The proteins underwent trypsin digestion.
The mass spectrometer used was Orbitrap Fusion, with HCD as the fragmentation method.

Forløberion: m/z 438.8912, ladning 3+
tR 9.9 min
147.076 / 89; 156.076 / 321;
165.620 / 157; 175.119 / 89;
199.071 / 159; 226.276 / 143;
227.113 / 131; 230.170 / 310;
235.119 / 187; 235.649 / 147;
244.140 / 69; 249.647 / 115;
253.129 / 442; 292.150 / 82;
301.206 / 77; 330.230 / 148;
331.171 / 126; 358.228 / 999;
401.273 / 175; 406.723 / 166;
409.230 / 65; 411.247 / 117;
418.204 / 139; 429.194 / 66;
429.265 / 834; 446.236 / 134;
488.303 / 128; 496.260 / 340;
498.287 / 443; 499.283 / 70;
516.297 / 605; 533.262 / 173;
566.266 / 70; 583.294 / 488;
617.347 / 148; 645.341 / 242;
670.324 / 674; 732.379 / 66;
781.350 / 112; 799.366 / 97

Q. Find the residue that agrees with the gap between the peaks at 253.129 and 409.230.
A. Gap 156.101: arginine (R), residue mass 156.101.

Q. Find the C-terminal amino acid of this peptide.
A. Histidine [H].

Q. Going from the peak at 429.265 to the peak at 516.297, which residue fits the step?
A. The difference is 87.032, which corresponds to serine (S), residue mass 87.032.

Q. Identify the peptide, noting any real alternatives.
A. [+229.1629]-QASESSSRPH (confidence 0.99)

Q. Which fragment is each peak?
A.
* 156.076 = y1
* 230.170 = tag ion
* 235.119 = y2-H2O
* 244.140 = int(SR)
* 253.129 = y2
* 292.150 = y5^2
* 330.230 = a1
* 331.171 = int(SSR)
* 358.228 = b1
* 401.273 = a2
* 409.230 = y3
* 418.204 = int(SSSR)
* 429.265 = b2
* 488.303 = a3
* 496.260 = y4
* 498.287 = b3-H2O
* 516.297 = b3
* 566.266 = y5-NH3
* 583.294 = y5
* 617.347 = a4
* 645.341 = b4
* 670.324 = y6
* 781.350 = y7-H2O
* 799.366 = y7

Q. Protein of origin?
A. Uridine-cytidine kinase 2 (UCK2, Q9BZX2), residues 252 to 261.

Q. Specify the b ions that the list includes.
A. b1, b2, b3 and b4.